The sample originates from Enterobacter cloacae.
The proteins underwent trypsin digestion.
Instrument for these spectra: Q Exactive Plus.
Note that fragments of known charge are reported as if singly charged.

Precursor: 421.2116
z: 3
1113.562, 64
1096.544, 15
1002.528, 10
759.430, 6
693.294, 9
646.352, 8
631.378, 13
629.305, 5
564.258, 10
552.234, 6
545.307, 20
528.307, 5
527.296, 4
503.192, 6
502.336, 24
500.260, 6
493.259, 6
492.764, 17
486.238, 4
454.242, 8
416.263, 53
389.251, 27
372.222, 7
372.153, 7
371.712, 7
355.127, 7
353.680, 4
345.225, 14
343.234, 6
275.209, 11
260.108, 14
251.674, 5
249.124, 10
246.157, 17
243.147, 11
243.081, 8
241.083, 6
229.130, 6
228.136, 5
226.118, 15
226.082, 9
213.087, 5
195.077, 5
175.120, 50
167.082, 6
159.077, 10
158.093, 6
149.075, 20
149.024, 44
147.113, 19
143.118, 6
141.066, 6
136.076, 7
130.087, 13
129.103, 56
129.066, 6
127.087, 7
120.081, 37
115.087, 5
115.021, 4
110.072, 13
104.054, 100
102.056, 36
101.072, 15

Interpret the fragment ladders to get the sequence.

Converting the precursor at m/z 421.2116 (3+) to neutral mass gives 1260.613 Da.

Start at 19.018 (water plus a proton) and follow the y series from the C-terminus:
y1 147.113: +128.095 = K
y2 275.209: +128.096 = K
y3 389.251: +114.042 = N
y4 502.336: +113.085 = L/I
y5 631.378: +129.042 = E
y6 759.430: +128.052 = Q
y8 1002.528: +243.098 = a gap consistent with D + Q, or E + N, or G + W
How far from the last y ion to MH+? 259.09 = a gap consistent with C(+57.02) + V, or M + Q

Starting from a proton (1.007), the b series reads from the N-terminus:
b2 260.108: +259.101 = a gap consistent with C(+57.02) + V, or M + Q
b4 503.192: +243.084 = a gap consistent with D + Q, or E + N, or G + W

Partial sequence: [259.101][243.084]QELNKK. Each L may be isoleucine.

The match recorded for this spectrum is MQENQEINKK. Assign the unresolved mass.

The gap of 259.101 is MQ, calculated 259.099.
The gap of 243.084 is EN, calculated 243.086.
Calculated mass 1260.613 Da; observed 1260.613 Da.

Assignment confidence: secure
Peak identities:
m/z 101.072: imm Q
m/z 102.056: imm E
m/z 104.054: imm M
m/z 129.103: y1-H2O
m/z 130.087: y1-NH3
m/z 147.113: y1
m/z 243.081: b2-NH3
m/z 251.674: y4++
m/z 260.108: b2
m/z 275.209: y2
m/z 371.712: y6-NH3++
m/z 372.153: int(QEN)
m/z 372.222: y3-NH3
m/z 389.251: y3
m/z 492.764: y8-H2O++
m/z 493.259: y8-NH3++
m/z 502.336: y4
m/z 503.192: b4
m/z 631.378: y5
m/z 759.430: y6
m/z 1002.528: y8
m/z 1113.562: y9-NH3